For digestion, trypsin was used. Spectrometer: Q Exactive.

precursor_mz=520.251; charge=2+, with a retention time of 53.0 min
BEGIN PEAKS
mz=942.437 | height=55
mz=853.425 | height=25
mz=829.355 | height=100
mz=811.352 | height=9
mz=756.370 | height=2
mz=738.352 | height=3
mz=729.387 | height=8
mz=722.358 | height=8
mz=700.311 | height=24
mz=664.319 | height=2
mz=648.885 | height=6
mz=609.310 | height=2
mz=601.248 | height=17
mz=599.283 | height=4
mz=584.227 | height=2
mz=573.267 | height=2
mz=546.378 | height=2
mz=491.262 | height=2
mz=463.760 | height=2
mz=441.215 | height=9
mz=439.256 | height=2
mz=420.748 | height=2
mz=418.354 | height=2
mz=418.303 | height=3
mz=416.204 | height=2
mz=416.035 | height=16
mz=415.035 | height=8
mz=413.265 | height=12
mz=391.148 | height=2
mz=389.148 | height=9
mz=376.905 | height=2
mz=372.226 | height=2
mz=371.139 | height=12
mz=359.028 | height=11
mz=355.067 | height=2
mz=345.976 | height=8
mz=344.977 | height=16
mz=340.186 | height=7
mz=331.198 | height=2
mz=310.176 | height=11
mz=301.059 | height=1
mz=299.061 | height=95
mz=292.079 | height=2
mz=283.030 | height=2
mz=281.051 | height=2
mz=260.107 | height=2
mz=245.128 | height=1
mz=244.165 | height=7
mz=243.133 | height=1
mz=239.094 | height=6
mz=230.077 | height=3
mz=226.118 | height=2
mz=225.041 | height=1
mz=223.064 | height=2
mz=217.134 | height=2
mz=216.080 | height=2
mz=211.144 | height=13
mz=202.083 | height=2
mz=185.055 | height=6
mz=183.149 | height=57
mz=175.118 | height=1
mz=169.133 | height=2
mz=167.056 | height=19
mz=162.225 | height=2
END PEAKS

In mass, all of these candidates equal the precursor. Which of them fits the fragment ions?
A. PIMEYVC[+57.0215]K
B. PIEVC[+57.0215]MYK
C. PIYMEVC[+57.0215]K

Result: B, PIEVC[+57.0215]MYK. A count of matched b and y ions gives 3 for A, 10 for B and 3 for C.

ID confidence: 0.99
Fragment matches:
- y2, 310.176
- y3, 441.215
- y4, 601.248
- y5, 700.311
- y6, 829.355
- y7, 942.437
- b2, 211.144
- b3, 340.186
- b4, 439.256
- b5, 599.283
- y4-NH3, 584.227
- y6-H2O, 811.352
- a2, 183.149
- internal IE, 243.133
- internal VC[+57.0215], 260.107
- internal C[+57.0215]M, 292.079
- internal EVC[+57.0215]-H2O, 371.139
- internal EVC[+57.0215], 389.148
- internal VC[+57.0215]M, 391.148